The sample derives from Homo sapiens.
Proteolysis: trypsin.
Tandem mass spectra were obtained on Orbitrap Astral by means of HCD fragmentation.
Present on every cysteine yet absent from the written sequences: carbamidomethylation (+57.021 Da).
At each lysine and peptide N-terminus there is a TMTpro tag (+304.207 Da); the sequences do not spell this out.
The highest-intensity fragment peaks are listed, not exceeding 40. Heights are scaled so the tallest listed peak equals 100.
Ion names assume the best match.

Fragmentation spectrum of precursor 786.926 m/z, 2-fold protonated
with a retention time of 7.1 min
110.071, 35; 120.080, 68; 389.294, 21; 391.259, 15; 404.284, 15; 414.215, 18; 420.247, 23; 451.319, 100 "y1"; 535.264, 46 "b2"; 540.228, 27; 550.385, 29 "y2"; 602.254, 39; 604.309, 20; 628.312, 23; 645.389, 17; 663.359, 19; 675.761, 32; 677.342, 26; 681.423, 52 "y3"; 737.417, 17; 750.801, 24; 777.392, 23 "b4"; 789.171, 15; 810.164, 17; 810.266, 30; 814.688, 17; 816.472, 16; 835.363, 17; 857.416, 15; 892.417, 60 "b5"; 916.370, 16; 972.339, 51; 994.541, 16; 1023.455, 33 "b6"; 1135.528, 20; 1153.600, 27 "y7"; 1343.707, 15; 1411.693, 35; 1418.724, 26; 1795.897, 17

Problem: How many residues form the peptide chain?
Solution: The peptide has 8 residues.

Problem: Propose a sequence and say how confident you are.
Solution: DDIEN[Deamidated]MVK
Reliability: near certain, 99%

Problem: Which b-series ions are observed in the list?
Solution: b2, b4, b5 and b6.

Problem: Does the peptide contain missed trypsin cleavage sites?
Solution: Zero missed sites.

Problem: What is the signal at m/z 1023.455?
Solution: m/z 1023.455 corresponds to b6, i.e. the first 6 residues (DDIENM), charge 1+.

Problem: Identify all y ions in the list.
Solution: y1, y2, y3 and y7.